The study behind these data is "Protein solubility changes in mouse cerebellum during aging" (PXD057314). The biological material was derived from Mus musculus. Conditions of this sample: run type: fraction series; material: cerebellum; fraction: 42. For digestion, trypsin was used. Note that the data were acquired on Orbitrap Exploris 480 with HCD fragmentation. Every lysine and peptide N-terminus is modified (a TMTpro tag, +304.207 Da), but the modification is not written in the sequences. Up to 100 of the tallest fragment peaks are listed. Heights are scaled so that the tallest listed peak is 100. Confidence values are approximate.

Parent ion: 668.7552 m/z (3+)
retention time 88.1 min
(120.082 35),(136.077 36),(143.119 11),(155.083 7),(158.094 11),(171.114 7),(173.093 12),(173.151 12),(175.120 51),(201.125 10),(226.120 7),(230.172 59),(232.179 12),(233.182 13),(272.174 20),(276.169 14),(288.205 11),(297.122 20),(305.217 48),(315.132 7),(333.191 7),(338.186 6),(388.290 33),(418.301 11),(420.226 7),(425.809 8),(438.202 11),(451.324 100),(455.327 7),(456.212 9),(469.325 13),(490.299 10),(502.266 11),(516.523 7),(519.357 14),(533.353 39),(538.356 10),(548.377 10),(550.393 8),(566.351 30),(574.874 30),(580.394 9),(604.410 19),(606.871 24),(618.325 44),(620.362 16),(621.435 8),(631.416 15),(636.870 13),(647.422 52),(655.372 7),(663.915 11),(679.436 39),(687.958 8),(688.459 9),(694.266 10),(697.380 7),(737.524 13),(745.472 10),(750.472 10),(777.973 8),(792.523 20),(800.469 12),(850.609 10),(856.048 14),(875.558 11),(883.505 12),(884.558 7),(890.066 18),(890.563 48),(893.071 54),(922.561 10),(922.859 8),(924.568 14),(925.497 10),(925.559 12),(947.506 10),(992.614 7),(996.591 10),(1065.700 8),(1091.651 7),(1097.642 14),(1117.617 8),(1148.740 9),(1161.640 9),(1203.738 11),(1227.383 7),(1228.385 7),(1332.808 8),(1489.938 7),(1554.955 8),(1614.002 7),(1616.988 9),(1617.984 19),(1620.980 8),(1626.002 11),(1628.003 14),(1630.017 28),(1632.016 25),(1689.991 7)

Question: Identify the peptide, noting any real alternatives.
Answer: KLSQM(ox)ILDK
Conf.: 99%

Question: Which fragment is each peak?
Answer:
| m/z | ion |
|---|---|
| 305.217 | intact tag |
| 425.809 | b2++ |
| 451.324 | y1+ |
| 469.325 | b3++ |
| 533.353 | b4++ |
| 566.351 | y2+ |
| 606.871 | b5++ |
| 647.422 | parent-CH4SO+++ |
| 679.436 | y3+ |
| 737.524 | b1+ |
| 792.523 | y4+ |
| 850.609 | b2+ |
| 875.558 | y5-CH4SO+ |
| 1065.700 | b4+ |
| 1148.740 | b5-CH4SO+ |
| 1203.738 | y8-CH4SO+ |
| 1489.938 | b8-CH4SO+ |

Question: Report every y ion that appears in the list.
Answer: y1, y2, y3 and y4.